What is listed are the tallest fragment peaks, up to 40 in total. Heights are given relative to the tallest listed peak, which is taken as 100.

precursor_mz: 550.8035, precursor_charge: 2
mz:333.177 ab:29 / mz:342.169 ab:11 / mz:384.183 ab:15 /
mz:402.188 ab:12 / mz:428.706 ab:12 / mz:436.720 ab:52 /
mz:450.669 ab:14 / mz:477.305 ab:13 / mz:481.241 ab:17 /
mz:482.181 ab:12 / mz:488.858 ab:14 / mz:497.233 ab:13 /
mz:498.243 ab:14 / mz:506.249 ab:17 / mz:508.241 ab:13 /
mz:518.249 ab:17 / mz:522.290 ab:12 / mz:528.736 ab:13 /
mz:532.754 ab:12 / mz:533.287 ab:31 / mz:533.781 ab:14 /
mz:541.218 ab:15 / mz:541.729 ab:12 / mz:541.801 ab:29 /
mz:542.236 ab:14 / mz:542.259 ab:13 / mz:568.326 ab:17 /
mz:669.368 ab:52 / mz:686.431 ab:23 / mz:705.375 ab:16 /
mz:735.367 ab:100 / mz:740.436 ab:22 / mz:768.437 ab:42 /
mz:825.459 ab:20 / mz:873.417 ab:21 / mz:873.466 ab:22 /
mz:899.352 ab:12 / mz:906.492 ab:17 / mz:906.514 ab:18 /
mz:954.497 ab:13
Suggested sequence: ARPATATVGQ[Deamidated]K - secure
Modified residues: deamidation on Q10
Formula: C46H81N15O16
Precursor error: -5.6 ppm
Bonds covered: 7 of 10
Protein: Fibrinogen beta chain (FGB, P02676)
Position in protein: 50-60
Protein's organism: Bos taurus
Measured neutral mass: 1099.592 Da
Peaks accounted for: 333.177: y3, 533.287: y5, 541.801: parent-H2O²⁺, 568.326: b6, 669.368: b7, 705.375: y7, 768.437: b8, 825.459: b9, 873.466: y9, 954.497: b10

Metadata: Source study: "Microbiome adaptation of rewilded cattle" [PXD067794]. The sample derives from Bos taurus. Experimental condition: material: feces; setting: rewilded free-ranging herd, forest and coastal foraging; extract: microbial cell protein, in-gel tryptic digest. Proteolysis was carried out with trypsin. The instrument was timsTOF Pro.